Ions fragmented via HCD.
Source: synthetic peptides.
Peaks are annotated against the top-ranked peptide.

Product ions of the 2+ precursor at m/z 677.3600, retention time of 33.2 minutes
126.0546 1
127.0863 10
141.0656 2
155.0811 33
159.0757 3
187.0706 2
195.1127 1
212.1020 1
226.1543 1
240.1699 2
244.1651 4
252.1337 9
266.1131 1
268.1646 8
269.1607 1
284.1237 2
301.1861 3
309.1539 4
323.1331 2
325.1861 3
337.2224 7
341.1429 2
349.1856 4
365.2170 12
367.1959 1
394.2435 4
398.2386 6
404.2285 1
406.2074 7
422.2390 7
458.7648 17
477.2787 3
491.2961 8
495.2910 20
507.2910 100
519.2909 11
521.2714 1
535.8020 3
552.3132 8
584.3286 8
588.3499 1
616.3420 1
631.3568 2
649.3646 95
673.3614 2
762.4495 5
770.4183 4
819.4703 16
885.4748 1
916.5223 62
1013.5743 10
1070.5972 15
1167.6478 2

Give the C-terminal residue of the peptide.
Lysine (K).

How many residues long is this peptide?
15 amino acid residues.

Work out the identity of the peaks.
y2 = 244.1651 | y3 = 301.1861 | y4 = 398.2386 | y5 = 495.2910 | y6 = 552.3132 | y7 = 649.3646 | y7^2 = 325.1861 | y8 = 762.4495 | y9 = 819.4703 | y10 = 916.5223 | y10^2 = 458.7648 | y11 = 1013.5743 | y11^2 = 507.2910 | y12 = 1070.5972 | y12^2 = 535.8020 | y13 = 1167.6478 | y13^2 = 584.3286 | b2 = 187.0706 | b3 = 284.1237 | b4 = 341.1429 | y2-H2O = 226.1543 | b3-H2O = 266.1131 | b4-H2O = 323.1331 | a2 = 159.0757 | internal PG-CO = 127.0863 | internal PG = 155.0811 | internal PP = 195.1127 | internal PGP = 252.1337 | internal PGL = 268.1646 | internal GPPG = 309.1539 | internal PGPP = 349.1856 | internal PPGL = 365.2170 | internal PGPPG = 406.2074 | internal PGLPG = 422.2390 | internal PGPPGL = 519.2909

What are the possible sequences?
GEPGPPGLPGPPGPK - 99%